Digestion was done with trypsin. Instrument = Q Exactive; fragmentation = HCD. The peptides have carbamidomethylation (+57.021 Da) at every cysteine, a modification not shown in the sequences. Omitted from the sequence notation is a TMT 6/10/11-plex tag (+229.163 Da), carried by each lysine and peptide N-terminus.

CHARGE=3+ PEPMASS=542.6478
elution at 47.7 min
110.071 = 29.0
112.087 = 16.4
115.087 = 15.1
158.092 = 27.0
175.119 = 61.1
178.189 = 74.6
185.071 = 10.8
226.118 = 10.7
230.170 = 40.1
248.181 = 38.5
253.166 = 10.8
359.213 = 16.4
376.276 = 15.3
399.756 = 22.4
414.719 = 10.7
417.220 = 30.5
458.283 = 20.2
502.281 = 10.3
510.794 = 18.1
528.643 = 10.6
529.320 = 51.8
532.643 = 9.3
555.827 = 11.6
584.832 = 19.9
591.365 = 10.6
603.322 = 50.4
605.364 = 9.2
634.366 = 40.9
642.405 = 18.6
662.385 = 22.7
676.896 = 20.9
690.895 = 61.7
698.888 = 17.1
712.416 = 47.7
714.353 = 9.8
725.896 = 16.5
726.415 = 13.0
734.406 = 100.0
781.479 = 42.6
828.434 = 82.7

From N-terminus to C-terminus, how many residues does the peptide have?
A total of 14 residues.

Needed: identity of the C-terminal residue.
R, that is, arginine.

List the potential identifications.
EVALRPQSVGGGAR (confident, 99%)

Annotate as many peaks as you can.
112.087 imm(R-17); 158.092 y1-17; 175.119 y1; 226.118 internal PQ; 230.170 intact tag; 359.213 b1; 399.756 b5(2+); 414.719 y9(2+); 417.220 y5; 458.283 b2; 529.320 b3; 555.827 b8(2+); 584.832 y12(2+); 603.322 y7; 605.364 b9(2+); 634.366 y13(2+); 642.405 b4; 662.385 b11(2+); 690.895 b12(2+); 714.353 y8-17; 726.415 b13(2+); 781.479 b5-17; 828.434 y9

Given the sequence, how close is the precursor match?
The theoretical value, m/z 542.6477, yields a relative error of +0.2 ppm.

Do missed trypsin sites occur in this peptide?
Count: 0.

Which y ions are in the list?
y1, y5, y7, y9, y12 and y13.